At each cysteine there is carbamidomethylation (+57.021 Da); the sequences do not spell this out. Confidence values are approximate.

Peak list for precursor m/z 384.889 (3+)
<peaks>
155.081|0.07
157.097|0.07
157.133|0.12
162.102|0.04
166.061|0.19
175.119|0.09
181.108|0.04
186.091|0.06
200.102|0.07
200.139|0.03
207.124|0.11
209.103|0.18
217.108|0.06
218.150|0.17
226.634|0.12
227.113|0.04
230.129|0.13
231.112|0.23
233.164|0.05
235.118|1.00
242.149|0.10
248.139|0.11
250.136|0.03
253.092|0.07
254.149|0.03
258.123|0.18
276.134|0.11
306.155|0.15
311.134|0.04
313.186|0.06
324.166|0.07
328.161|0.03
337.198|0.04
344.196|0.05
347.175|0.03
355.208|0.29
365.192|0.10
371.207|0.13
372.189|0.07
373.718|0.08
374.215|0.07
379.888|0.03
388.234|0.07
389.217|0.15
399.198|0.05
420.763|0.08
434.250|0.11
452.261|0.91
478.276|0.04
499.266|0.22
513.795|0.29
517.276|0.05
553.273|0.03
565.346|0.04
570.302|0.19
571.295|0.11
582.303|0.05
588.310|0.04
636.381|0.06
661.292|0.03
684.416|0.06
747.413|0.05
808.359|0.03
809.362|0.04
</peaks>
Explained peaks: [(218.150, "y2"), (355.208, "y3"), (452.261, "y4"), (226.634, "y4^2"), (565.346, "y5"), (636.381, "y6"), (276.134, "b2"), (389.217, "b3"), (517.276, "b4"), (588.310, "b5"), (200.139, "y2-H2O"), (337.198, "y3-H2O"), (434.250, "y4-H2O"), (747.413, "y7-NH3"), (374.215, "y7-NH3^2"), (258.123, "b2-H2O"), (371.207, "b3-H2O"), (372.189, "b3-NH3"), (499.266, "b4-H2O"), (570.302, "b5-H2O"), (248.139, "a2"), (181.108, "internal-HA-CO"), (200.102, "internal-QA"), (207.124, "internal-PH-CO"), (209.103, "internal-HA"), (235.118, "internal-PH"), (242.149, "internal-IQ"), (306.155, "internal-PHA"), (313.186, "internal-IQA")]
Peptide call: QFIQAIPHAK
Certainty: almost certain
Modifications: none
Chemical formula: C54H85N15O13
Share of listed intensity explained: 65%
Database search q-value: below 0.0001
Protein: Thioesterase family protein (SPO2911, Q5LPD7)
Location: 27-36
Organism: Ruegeria pomeroyi
Neutral mass: 1151.645 Da
Residues whose order the peaks leave open: Q1-F2, A9-K10

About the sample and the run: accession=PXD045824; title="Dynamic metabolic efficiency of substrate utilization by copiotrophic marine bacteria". The study covers Alteromonas macleodii and Ruegeria pomeroyi DSS-3. Conditions of this sample: strain: DSS-3; material: cells; medium: acetate. The digesting enzyme was trypsin. Analysis was carried out on Orbitrap Fusion.